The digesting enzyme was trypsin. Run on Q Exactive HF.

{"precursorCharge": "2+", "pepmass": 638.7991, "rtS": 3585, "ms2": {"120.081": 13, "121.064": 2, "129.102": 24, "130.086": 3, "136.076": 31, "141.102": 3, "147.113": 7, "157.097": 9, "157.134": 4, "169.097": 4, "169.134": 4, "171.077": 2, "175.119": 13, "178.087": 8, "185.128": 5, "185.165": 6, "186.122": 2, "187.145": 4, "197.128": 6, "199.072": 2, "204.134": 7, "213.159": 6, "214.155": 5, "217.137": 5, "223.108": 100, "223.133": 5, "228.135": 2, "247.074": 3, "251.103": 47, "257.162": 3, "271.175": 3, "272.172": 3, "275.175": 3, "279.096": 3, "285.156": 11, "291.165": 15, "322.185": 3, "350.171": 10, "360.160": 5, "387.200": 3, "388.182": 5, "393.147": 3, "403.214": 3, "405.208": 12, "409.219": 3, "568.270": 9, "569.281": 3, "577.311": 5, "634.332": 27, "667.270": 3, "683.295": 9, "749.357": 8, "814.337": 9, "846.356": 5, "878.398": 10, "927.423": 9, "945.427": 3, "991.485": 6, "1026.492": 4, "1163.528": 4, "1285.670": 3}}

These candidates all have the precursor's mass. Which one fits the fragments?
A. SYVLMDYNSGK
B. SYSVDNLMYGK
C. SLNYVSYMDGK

Answer: A

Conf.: 0.99
Annotated peaks:
129.10 y1-H2O
130.09 y1-NH3
136.08 imm Y
147.11 y1
185.17 internal-VL-CO
186.12 y2-H2O
204.13 y2
213.16 internal-VL
223.11 a2
247.07 internal-MD
251.10 b2
279.10 internal-DY
291.17 y3
350.17 b3
360.16 internal-LMD
387.20 y4-H2O
388.18 y4-NH3
405.21 y4
568.27 y5
683.30 y6
814.34 y7
927.42 y8
1026.49 y9
Likely also present: GVQLEDGPASFR/2 at m/z 638.32, with b2 157.10, y1 175.12, b3 285.16, y2 322.19, y3 409.22, y5 577.31, y6 634.33, y7 749.36, y8 878.40, y9 991.49